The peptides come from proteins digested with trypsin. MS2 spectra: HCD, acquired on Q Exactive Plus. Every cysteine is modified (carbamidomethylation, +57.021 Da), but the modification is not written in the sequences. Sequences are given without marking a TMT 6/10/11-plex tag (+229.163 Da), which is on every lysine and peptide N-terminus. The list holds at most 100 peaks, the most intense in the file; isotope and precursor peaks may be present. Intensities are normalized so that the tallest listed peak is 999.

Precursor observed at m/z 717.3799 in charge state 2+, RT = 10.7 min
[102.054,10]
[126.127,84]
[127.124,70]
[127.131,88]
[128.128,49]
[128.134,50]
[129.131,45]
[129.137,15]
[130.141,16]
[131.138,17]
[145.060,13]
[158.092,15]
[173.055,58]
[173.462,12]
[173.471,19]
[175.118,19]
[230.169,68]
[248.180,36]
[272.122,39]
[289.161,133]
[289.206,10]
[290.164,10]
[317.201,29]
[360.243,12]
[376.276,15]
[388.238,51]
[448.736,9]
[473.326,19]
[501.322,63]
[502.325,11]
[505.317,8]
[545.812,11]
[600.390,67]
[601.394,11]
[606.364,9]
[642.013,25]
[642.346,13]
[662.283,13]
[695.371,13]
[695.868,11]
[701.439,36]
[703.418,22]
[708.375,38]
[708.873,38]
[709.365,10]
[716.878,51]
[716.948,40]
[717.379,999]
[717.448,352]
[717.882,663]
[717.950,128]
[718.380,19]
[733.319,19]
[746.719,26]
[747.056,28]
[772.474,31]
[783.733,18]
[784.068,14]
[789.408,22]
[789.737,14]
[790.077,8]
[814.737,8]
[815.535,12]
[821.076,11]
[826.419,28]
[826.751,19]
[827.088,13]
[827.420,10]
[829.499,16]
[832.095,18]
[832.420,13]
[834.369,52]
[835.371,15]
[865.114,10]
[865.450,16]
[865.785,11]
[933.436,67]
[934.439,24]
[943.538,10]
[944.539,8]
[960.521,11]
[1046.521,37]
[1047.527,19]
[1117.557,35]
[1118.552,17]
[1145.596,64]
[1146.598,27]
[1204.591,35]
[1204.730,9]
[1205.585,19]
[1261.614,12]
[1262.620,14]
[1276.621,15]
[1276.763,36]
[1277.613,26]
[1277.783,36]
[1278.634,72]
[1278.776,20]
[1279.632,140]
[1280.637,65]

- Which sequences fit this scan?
  SAIVTAGNSN(deam)GGR [99%]

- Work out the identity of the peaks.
  175.118: y1 | 289.161: y3 | 662.283: y7 | 733.319: y8 | 834.369: y9 | 933.436: y10 | 1046.521: y11 | 1117.557: y12 | 317.201: b1 | 388.238: b2 | 501.322: b3 | 600.390: b4 | 701.439: b5 | 772.474: b6 | 829.499: b7 | 943.538: b8 | 1145.596: b10 | 158.092: y1-NH3 | 289.206: a1 | 360.243: a2 | 473.326: a3 | 708.375: p-H2O++ | 717.379: p++ | 145.060: int. N(deam)G-CO | 173.055: int. N(deam)G | 230.169: tag ion | 126.127: tag reporter | 127.124: tag reporter | 127.131: tag reporter | 128.128: tag reporter | 128.134: tag reporter | 129.131: tag reporter | 129.137: tag reporter | 130.141: tag reporter | 131.138: tag reporter | 290.164: y3 isotope | 502.325: b3 isotope | 601.394: b4 isotope | 708.873: p-H2O++ isotope | 717.882: p++ isotope | 718.380: p++ 2nd isotope | 835.371: y9 isotope | 934.439: y10 isotope | 944.539: b8 isotope | 1047.527: y11 isotope | 1118.552: y12 isotope | 1146.598: b10 isotope

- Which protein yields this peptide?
  Carboxypeptidase M14A (CTHT_0018930, G0S2Y4, Chaetomium thermophilum), residues 146 to 158.

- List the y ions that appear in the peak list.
  y1, y3, y7, y8, y9, y10, y11 and y12.

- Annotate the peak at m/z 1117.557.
  That's y12 at m/z 1117.557, in other words the last 12 residues (AIVTAGNSNGGR), charge 1+.

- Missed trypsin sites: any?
  Missed sites: 0.